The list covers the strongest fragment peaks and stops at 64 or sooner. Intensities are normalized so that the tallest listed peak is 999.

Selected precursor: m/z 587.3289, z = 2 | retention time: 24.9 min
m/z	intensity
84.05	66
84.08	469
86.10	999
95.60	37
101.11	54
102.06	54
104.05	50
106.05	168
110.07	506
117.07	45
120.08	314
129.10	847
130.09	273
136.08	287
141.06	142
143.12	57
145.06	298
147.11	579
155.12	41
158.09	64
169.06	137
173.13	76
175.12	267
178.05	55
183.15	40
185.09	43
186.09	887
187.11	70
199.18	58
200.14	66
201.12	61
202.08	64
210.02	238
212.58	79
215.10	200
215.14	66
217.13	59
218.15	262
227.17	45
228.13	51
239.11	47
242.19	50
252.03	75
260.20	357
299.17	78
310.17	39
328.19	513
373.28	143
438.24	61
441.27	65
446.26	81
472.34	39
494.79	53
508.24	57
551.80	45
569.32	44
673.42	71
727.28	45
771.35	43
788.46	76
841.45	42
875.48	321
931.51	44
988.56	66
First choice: ANLSDVKVEAK
Confidence: 99%
Modified residues: none; Elemental formula: C50H88N14O18; Monoisotopic mass: 1172.6401 Da; Backbone bonds with an ion: 8 of 10
Annotated peaks: 147.11 is y1 +K, 218.15 is y2 +A, 446.26 is y4 +VE, 673.42 is y6 +VK, 788.46 is y7 +D, 875.48 is y8 +S, 438.24 is y8 2+, 988.56 is y9 +L, 494.79 is y9 2+, 551.80 is y10 2+ +N, 186.09 is b2 +AN, 299.17 is b3 +L, 129.10 is y1-H2O, 130.09 is y1-NH3, 200.14 is y2-H2O, 201.12 is y2-NH3, 169.06 is b2-NH3, 158.09 is a2, 84.05 is immonium E-H2O, 84.08 is immonium K-NH3, 86.10 is immonium L/I, 101.11 is immonium K, 102.06 is immonium E

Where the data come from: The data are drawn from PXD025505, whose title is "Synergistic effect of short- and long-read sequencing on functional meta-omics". The protease used was trypsin. Mass spectrometer: Q Exactive HF.